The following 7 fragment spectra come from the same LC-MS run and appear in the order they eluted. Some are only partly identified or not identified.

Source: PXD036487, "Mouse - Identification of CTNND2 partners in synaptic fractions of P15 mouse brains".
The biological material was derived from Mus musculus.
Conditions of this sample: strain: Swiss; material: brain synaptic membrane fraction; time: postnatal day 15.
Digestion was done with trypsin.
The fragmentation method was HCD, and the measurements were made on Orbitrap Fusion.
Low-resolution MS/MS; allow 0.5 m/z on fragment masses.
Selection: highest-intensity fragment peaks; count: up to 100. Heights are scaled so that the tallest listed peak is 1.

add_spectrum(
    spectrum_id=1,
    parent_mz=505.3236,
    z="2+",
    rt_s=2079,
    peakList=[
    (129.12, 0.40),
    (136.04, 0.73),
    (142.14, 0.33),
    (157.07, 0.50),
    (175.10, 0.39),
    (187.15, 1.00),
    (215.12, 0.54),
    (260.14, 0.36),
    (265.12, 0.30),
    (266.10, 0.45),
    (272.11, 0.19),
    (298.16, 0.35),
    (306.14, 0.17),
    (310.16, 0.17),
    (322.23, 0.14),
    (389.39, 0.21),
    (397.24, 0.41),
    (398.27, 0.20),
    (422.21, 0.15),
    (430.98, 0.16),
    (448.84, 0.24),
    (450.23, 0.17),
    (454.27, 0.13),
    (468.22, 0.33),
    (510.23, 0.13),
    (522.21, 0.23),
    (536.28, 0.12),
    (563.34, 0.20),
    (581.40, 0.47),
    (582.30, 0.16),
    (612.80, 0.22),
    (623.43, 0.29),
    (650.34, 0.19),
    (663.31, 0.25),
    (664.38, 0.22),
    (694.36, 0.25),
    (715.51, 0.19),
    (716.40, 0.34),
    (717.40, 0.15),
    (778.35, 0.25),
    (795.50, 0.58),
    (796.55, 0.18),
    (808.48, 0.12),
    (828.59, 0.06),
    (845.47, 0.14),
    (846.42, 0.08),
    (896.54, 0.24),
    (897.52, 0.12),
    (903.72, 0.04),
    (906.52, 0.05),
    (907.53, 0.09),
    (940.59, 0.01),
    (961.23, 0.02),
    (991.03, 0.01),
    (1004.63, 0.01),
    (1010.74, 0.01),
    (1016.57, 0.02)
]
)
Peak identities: 260.14 y2 +KL; 397.24 y3 +H; 468.22 y4 +A; 581.40 y5 +L; 694.36 y6 +L; 795.50 y7 +T; 896.54 y8 +T; 448.84 y8²⁺; 215.12 b2 +LT; 450.23 y4-H2O; 563.34 y5-H2O; 389.39 y7-H2O²⁺; 298.16 b3-H2O; 187.15 a2; 582.30 y5 13C; 796.55 y7 13C; 897.52 y8 13C
Putative peptide: LTTLLAHKL
ID confidence: near certain, 99%
Could also be: none in contention
Share of listed intensity explained: 43%
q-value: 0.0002
Order not shown by the fragments: K8-L9

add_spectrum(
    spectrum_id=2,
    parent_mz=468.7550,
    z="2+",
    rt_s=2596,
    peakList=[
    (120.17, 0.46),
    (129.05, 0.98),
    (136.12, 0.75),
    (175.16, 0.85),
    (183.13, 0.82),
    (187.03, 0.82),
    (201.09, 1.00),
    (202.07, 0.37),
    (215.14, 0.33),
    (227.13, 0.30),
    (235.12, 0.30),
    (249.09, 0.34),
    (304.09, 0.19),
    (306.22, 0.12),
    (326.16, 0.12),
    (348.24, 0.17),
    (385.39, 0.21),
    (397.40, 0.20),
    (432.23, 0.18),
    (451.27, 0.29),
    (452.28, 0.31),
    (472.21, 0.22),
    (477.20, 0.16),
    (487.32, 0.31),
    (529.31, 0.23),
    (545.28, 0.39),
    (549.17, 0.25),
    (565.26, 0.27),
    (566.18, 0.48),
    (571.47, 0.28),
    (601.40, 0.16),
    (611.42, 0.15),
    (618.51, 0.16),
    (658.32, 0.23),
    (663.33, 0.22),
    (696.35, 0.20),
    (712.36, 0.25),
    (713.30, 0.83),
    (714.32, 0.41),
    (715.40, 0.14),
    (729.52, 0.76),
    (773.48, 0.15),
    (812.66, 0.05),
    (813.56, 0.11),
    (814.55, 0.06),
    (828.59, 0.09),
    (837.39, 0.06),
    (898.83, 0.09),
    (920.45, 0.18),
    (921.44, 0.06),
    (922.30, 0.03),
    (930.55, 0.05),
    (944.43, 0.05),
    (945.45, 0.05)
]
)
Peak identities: no assignments
Putative peptide: no reliable match

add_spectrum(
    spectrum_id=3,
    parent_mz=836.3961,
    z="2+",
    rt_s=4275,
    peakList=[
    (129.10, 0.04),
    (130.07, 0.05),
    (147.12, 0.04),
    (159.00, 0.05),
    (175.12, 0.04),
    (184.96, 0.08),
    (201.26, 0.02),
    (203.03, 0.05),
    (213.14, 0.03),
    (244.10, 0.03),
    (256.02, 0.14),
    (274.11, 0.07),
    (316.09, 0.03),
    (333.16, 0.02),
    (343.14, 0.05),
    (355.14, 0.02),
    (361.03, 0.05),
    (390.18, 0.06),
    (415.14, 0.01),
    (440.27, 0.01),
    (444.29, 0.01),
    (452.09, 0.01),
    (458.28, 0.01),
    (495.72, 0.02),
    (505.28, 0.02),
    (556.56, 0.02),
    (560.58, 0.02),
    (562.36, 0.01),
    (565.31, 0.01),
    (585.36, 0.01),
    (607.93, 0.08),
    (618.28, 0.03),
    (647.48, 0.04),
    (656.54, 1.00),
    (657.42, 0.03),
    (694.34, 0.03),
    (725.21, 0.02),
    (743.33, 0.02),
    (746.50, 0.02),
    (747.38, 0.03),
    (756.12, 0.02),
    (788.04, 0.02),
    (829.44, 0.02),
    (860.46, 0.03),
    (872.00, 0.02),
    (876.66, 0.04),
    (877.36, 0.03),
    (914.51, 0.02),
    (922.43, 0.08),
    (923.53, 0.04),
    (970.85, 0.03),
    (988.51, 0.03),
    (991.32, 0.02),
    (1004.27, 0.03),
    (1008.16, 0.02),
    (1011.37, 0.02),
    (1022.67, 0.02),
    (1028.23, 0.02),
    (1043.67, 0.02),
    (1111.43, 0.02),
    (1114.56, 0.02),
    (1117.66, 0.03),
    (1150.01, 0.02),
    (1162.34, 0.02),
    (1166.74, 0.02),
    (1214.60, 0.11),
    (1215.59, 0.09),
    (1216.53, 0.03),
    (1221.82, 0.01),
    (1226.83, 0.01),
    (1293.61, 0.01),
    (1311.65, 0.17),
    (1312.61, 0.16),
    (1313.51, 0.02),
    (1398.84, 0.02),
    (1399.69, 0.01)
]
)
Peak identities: 147.12 y1 +K; 390.18 y3 +GW; 505.28 y4 +D; 618.28 y5 +L; 747.38 y6 +E; 860.46 y7 +L; 988.51 y8 +Q; 1117.66 y9 +E; 1214.60 y10 +P; 607.93 y10²⁺; 1311.65 y11 +P; 656.54 y11²⁺; 203.03 b2 +DS; 274.11 b3 +A; 361.03 b4 +S; 129.10 y1-H2O; 130.07 y1-NH3; 316.09 y2-NH3; 184.96 b2-H2O; 256.02 b3-H2O; 343.14 b4-H2O; 175.12 a2; 159.00 imm W; 1215.59 y10 13C; 1312.61 y11 13C
Putative peptide: DSASPPEQLELDGWK
ID confidence: near certain, 99%
Could also be: none in contention
Share of listed intensity explained: 70%
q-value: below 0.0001
Order not shown by the fragments: D1-S2, G13-W14

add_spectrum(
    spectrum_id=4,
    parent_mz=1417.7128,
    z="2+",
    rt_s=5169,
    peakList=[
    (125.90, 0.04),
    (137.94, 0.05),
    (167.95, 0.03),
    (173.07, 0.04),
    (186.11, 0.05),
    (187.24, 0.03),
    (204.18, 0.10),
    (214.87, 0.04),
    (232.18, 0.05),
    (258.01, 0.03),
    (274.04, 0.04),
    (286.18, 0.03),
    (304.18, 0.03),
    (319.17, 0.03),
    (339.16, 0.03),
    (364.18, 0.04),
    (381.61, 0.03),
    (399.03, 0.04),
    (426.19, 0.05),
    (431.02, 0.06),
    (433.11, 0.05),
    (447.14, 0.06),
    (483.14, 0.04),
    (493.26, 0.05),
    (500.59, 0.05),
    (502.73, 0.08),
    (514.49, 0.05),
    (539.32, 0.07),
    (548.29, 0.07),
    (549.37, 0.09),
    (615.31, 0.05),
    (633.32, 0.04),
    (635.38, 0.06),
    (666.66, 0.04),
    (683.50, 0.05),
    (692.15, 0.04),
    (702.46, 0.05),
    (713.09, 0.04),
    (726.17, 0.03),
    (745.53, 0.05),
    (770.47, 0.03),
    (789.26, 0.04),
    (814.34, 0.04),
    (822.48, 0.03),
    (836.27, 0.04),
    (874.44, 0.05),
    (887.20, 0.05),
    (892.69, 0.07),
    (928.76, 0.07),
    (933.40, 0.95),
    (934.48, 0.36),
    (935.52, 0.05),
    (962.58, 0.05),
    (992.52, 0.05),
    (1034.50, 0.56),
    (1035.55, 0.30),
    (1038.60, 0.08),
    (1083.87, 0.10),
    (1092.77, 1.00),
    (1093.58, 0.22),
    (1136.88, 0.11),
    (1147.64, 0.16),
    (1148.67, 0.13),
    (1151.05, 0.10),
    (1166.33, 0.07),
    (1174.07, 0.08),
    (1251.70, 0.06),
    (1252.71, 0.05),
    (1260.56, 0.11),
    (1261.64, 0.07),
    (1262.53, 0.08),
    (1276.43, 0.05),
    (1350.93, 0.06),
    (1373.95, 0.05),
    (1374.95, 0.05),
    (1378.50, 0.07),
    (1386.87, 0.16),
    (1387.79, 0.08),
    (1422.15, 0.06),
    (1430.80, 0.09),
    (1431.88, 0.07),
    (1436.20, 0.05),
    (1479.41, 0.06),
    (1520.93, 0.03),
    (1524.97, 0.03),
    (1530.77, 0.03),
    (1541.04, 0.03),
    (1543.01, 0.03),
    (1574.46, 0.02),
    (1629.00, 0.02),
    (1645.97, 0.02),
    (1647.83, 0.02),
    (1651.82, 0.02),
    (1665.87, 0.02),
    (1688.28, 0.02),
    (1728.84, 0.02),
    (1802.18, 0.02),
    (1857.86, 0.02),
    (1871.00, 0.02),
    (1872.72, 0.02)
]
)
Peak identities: 232.18 y2 +GR; 319.17 y3 +S; 447.14 y4 +Q; 548.29 y5 +T; 635.38 y6 +S; 836.27 y8 +NS; 933.40 y9 +P; 1034.50 y10 +T; 1147.64 y11 +L; 1260.56 y12 +L; 1430.80 y14 +GL; 1092.77 y22²⁺; 364.18 b3 +FTD; 1276.43 b13; 1083.87 y22-H2O²⁺; 433.11 b4-H2O; 633.32 b6-H2O; 874.44 b9-H2O; 1386.87 b14-H2O; 934.48 y9 13C; 1035.55 y10 13C; 1148.67 y11 13C; 1261.64 y12 13C; 1387.79 b14-H2O 13C; 1431.88 y14 13C
Putative peptide: FTDSLSPGSSPLSQGLLLTPNSSTQSGR
ID confidence: near certain, 99%
Could also be: none in contention
Share of listed intensity explained: 56%
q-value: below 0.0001
Order not shown by the fragments: F1-D3, S4-S6, P7-S13, G15-L16, N21-S22, G27-R28

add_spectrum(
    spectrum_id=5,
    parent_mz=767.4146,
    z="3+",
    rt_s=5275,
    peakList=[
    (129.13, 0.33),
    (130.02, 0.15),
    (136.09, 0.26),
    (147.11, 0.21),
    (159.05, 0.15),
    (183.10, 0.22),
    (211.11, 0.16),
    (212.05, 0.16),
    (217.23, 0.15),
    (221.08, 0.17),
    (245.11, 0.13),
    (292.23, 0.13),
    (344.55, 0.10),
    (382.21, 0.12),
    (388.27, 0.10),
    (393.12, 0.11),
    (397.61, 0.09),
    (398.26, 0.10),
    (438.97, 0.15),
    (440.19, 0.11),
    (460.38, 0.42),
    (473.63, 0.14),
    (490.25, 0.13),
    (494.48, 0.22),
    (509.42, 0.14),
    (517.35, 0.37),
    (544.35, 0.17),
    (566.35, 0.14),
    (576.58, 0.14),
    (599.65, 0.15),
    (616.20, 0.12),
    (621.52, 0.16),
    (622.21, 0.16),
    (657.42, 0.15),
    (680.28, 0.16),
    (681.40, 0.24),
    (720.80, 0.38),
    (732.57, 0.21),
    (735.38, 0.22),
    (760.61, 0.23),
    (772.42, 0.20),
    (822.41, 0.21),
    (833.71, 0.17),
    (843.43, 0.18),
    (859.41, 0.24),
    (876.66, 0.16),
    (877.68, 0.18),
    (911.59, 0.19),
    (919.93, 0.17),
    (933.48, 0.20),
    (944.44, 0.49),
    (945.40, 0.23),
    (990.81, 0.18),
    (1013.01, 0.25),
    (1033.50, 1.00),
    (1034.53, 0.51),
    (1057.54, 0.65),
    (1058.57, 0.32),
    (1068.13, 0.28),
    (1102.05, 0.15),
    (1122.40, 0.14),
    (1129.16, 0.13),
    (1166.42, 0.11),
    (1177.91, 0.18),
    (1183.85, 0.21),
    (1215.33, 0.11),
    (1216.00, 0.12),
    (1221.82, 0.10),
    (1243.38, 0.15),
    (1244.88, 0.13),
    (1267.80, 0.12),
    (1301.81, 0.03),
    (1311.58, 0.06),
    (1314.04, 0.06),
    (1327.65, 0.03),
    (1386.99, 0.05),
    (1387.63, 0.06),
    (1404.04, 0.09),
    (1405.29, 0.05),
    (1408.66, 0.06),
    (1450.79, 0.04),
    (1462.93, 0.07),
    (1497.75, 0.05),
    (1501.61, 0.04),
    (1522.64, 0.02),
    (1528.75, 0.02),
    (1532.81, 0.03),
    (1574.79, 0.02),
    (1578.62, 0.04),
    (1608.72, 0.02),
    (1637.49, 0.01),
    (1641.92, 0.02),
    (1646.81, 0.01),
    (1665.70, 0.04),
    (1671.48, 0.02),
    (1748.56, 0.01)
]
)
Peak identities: 147.11 y1 +K; 680.28 y5; 843.43 y6 +Y; 944.44 y7 +T; 1057.54 y8 +L; 1267.80 y10 +PL; 822.41 b6; 460.38 b7²⁺ +P; 1033.50 b8 +N; 517.35 b8²⁺; 622.21 b10²⁺ +PL; 129.13 y1-H2O; 1574.79 y13-NH3; 720.80 b12-H2O²⁺ or b12-NH3²⁺; 1013.01 b16²⁺ or y16²⁺; 136.09 imm Y; 945.40 y7 13C; 1034.53 b8 13C; 1058.57 y8 13C
Putative peptide: LYFRELPNPLLTYQLYEK
ID confidence: near certain, 99%
Could also be: none in contention
Share of listed intensity explained: 40%
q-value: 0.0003
Order not shown by the fragments: L1-L6, P9-L10, Q14-E17

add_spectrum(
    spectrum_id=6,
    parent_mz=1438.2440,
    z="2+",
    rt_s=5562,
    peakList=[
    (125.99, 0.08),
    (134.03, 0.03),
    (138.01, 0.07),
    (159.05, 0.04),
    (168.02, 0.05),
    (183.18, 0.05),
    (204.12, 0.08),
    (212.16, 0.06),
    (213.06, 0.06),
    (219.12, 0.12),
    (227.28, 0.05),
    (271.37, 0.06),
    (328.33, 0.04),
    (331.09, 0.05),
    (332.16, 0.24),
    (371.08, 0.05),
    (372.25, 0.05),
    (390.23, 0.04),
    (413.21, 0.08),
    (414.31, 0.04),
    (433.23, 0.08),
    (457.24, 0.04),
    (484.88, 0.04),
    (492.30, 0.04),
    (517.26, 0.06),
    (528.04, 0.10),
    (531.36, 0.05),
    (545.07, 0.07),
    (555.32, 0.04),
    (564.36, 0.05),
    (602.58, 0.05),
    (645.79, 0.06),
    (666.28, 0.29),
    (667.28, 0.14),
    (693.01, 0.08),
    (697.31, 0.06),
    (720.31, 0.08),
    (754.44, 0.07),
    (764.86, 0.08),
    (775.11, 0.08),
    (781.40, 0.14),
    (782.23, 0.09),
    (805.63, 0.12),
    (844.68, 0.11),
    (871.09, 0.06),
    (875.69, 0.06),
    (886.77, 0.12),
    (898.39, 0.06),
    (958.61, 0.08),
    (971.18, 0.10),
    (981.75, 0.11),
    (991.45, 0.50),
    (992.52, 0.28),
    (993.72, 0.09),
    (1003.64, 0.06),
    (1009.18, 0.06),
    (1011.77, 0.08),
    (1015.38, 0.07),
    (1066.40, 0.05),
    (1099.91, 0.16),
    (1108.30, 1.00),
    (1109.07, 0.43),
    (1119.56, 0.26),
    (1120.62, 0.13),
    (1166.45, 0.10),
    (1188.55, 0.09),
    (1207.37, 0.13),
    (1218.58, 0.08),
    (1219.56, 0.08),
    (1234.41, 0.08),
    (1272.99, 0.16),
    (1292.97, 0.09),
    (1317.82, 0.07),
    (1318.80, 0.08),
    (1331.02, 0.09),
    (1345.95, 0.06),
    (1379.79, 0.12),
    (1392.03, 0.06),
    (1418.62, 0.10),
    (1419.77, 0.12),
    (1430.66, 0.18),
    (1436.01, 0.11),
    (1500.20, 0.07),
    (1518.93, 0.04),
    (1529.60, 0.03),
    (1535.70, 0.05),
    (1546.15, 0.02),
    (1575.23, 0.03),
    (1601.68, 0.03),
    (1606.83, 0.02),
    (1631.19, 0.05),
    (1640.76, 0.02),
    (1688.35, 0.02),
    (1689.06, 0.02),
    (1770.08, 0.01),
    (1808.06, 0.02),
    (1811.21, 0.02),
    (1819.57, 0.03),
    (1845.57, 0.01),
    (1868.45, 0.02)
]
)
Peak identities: 390.23 y3 +TNR; 666.28 y5 +FE; 781.40 y6 +D; 991.45 y8 +PI; 1119.56 y9 +K; 1218.58 y10 +V; 1317.82 y11 +V; 1418.62 y12 +T; 844.68 y15²⁺ +GLV; 1108.30 y20²⁺; 1272.99 y23²⁺ +LTD; 219.12 b2 +FA; 332.16 b3 +I; 1188.55 b11; 1640.76 b16-NH3; 667.28 y5 13C; 992.52 y8 13C; 1120.62 y9 13C
Putative peptide: FAILTDPNSNDGLVTVVKPIDFETNR
ID confidence: near certain, 99%
Could also be: none in contention
Share of listed intensity explained: 40%
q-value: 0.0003
Order not shown by the fragments: F1-A2, L4-D6, P7-D11, G12-V14, P19-I20, F22-E23, T24-R26

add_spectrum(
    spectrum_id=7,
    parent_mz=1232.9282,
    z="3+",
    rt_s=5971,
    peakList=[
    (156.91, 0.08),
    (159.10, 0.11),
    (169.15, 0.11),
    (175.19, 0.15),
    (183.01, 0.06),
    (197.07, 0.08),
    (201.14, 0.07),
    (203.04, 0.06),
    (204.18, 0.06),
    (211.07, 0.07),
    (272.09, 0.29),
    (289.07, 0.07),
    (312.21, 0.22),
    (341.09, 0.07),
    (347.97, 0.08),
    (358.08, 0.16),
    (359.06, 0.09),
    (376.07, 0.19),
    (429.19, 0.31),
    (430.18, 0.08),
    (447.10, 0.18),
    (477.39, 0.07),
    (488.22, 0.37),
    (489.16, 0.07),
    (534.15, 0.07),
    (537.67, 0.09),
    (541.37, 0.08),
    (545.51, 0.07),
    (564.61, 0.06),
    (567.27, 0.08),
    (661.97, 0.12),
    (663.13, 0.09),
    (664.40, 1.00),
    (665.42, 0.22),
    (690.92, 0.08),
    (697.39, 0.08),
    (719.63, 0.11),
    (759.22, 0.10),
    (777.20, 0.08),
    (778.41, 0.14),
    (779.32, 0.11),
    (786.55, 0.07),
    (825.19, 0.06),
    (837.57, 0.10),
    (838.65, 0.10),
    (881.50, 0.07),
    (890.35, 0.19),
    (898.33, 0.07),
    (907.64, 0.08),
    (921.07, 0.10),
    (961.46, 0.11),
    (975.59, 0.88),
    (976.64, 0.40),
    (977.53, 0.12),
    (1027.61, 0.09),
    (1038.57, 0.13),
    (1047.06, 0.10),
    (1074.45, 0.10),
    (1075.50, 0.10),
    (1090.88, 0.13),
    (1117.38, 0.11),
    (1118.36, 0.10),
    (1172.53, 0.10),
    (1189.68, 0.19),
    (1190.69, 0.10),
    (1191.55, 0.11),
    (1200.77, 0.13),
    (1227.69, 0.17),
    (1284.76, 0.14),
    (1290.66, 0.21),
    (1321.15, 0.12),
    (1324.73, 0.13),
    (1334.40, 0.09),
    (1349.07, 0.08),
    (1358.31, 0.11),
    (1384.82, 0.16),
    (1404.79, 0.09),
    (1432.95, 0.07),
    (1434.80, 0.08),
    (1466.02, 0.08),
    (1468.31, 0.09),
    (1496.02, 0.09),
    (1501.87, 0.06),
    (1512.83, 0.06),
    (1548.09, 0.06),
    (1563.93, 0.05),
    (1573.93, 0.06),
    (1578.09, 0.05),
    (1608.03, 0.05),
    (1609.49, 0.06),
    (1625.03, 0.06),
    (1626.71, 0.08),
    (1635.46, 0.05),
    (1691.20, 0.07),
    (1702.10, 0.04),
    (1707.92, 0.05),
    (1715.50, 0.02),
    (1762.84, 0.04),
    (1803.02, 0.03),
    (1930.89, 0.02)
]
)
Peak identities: 175.19 y1 +R; 312.21 y2 +H; 567.27 y5 +GVV; 664.40 y6 +P; 975.59 y9 +PVD; 488.22 y9²⁺; 1189.68 y11 +DV; 1290.66 y12 +T; 661.97 y18³⁺; 1762.84 y33²⁺; 289.07 b2 +(+42.01)-MD; 376.07 b3 +S; 447.10 b4 +A; 534.15 b5 +S; 777.20 b7 +QD; 890.35 b8 +I; 1117.38 b10 +NL; 907.64 b17²⁺; 1172.53 y11-NH3; 358.08 b3-H2O; 429.19 b4-H2O; 759.22 b7-H2O; 430.18 b4-H2O 13C; 665.42 y6 13C; 976.64 y9 13C; 1190.69 y11 13C
Putative peptide: (+42.01)-MDSASQDINLNSPNKGVLSDFMTDVPVDPGVVHR
ID confidence: near certain, 99%
Could also be: none in contention
Share of listed intensity explained: 47%
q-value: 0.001
Order not shown by the fragments: Q6-D7, N9-L10, N11-G16, L18-M22, D24-V25, P26-D28, G30-V32